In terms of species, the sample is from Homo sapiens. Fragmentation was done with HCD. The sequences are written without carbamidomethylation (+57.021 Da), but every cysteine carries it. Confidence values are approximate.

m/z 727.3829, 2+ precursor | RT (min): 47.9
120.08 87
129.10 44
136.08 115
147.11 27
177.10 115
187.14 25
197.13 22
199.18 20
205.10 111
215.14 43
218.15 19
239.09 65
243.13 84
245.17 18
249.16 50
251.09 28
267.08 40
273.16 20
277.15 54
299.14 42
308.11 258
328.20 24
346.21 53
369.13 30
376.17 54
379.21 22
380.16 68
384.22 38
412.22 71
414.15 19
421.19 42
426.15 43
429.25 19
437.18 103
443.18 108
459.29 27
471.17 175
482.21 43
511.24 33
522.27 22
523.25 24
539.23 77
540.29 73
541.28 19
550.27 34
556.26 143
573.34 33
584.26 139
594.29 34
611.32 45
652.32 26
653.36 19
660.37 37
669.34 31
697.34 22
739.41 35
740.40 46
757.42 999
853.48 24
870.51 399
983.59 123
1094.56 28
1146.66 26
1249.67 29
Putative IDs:
- FCYIIPSNLQAK [confident]
Calculated mass: 1452.7435 Da; Mass error: +5.3 ppm; Share of listed intensity explained: 71%; Backbone bonds with an ion: 10 of 11; Taxon: Homo sapiens; Observed mass: 1452.751 Da
Labelled peaks:
y1 +K: 147.11
y2 +A: 218.15
y3 +Q: 346.21
y4 +L: 459.29
y5 +N: 573.34
y6 +S: 660.37
y7 +P: 757.42
y7^2: 379.21
y8 +I: 870.51
y9 +I: 983.59
y10 +Y: 1146.66
b2 +FC: 308.11
b3 +Y: 471.17
b4 +I: 584.26
b5 +I: 697.34
y1-H2O: 129.10
y3-H2O: 328.20
y7-H2O: 739.41
y7-NH3: 740.40
y8-NH3: 853.48
a3: 443.18
a4: 556.26
int YI-CO: 249.16
int YI: 277.15
int PSN: 299.14
int IPSN: 412.22
int CYI: 437.18
int CYII: 550.27
int PSNLQA: 611.32
imm(F): 120.08
imm(Y): 136.08